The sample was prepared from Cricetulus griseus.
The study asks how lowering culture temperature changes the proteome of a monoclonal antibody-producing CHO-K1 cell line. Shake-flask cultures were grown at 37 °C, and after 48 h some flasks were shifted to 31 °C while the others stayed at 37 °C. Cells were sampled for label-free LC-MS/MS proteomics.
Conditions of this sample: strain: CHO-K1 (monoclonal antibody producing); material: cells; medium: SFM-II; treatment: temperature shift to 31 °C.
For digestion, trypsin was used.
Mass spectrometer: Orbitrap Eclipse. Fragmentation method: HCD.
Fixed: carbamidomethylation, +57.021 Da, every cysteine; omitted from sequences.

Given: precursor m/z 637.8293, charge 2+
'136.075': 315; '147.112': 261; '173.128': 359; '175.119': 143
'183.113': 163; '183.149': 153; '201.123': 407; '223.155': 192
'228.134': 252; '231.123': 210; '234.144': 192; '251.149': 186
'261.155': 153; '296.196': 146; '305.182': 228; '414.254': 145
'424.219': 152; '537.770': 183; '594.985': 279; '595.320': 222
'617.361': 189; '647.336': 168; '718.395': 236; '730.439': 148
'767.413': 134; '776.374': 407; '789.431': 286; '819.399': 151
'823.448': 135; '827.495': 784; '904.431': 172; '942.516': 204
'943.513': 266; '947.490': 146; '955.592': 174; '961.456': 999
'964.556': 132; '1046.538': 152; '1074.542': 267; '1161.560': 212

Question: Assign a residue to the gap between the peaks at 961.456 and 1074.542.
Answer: The observed gap, 113.086, agrees with the residue mass of leucine or isoleucine (L/I), 113.084.

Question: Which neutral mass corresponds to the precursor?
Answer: The neutral mass is 1273.644 Da, from (m/z − 1.00728) × 2.

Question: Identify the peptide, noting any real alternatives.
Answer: LSLGQEDNIASK [99%]

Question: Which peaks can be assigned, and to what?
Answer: [(147.11, "y1"), (173.13, "a2"), (183.11, "b2-H2O"), (201.12, "b2"), (228.13, "int(NI)"), (234.14, "y2"), (296.20, "b3-H2O"), (305.18, "y3"), (537.77, "y10²⁺"), (647.34, "y6"), (776.37, "y7"), (904.43, "y8"), (961.46, "y9"), (1074.54, "y10"), (1161.56, "y11")]
Further peaks fit a co-eluting peptide: KHLEINPDHPIVETLR (3+), giving y1 175.12, y5 617.36, y6 730.44, y7 827.50, b8 947.49, y8 964.56